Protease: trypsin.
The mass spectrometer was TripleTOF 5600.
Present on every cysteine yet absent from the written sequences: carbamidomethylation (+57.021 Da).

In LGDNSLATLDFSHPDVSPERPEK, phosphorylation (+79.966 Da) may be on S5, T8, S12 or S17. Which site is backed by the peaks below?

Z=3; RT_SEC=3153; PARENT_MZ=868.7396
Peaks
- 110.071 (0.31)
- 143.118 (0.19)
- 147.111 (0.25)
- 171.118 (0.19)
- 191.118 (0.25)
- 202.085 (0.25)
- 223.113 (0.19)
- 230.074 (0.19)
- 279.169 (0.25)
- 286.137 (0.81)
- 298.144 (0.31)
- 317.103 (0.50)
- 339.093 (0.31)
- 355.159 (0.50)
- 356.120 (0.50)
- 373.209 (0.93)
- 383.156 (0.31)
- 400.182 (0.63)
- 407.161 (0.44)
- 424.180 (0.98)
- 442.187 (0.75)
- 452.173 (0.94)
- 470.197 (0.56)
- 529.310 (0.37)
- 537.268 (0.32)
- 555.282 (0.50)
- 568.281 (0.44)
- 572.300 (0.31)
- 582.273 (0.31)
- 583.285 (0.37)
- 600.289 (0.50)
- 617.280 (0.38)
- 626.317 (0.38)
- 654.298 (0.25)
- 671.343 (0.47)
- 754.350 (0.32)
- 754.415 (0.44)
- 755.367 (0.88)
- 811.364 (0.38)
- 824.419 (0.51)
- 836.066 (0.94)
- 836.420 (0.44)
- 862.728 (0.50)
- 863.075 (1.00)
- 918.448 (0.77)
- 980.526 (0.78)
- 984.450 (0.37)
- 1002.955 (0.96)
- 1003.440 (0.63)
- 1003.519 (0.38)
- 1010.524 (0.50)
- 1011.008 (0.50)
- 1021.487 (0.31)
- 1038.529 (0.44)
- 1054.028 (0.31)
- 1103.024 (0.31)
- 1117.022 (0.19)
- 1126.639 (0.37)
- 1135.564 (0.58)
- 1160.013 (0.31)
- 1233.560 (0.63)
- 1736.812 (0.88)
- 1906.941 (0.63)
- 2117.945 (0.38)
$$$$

Ion(s) y10 2+ at 617.280, y8 at 1021.487 and y10 at 1233.560: match for S17, no match for S12. y10 2+ at 617.280, y8 at 1021.487 and y10 at 1233.560 can be matched with the modification on S17, but not with it on T8. Localization to S17 is in line with b6 at 600.289, y17 2+ at 1002.955 and y10 at 1233.560; localization to S5 is not. The site turns out to be S17: LGDNSLATLDFSHPDVS[+79.9663]PERPEK.

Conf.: near certain
Ions assigned:
  110.071 imm H
  143.118 a2
  147.111 y1
  286.137 b3
  373.209 y3
  383.156 b4-NH3
  400.182 b4
  470.197 b5-NH3
  529.310 y4
  568.281 y10-H3PO4 2+
  600.289 b6
  617.280 y10 2+
  654.298 b7-NH3
  671.343 b7
  755.367 b8-NH3
  824.419 y7-H3PO4
  836.066 prec-H3PO4 3+
  862.728 prec-H2O 3+
  863.075 prec-NH3 3+
  918.448 y16-H3PO4 2+
  1002.955 y17 2+
  1010.524 y18-H3PO4 2+
  1021.487 y8
  1038.529 y9-H3PO4
  1054.028 y19-H3PO4 2+
  1103.024 y19 2+
  1135.564 y10-H3PO4
  1160.013 y20 2+
  1233.560 y10
  1906.941 y17-H3PO4